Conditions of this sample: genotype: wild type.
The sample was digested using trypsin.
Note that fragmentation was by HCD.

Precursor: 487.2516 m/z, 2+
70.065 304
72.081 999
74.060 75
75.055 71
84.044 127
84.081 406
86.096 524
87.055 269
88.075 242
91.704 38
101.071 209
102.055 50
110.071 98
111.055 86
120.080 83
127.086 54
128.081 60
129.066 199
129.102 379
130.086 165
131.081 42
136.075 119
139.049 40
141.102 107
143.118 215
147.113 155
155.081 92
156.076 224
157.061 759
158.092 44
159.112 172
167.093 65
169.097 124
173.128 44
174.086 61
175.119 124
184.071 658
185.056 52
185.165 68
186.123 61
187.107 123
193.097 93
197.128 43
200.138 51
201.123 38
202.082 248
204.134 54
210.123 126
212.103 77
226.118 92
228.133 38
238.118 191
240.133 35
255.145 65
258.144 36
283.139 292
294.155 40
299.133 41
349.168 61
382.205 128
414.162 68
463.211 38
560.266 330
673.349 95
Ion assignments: imm P at 70.065 | imm V at 72.081 | imm K-NH3 at 84.081 | imm L/I at 86.096 | a1 at 87.055 | y1-H2O at 129.102 | y1-NH3 at 130.086 | y1 at 147.113 | SV-CO internal at 159.112 | SV-H2O internal at 169.097 | a2 at 174.086 | b2-H2O at 184.071 | SV internal at 187.107 | b2 at 202.082 | PN internal at 212.103 | b3-H2O at 283.139 | PNS internal at 299.133 | y3 at 349.168 | PNSD internal at 414.162 | y4 at 463.211 | y5 at 560.266 | y6 at 673.349
Possible peptides:
1) [+57.0215]-GSVLPNSDK, favoured, 70%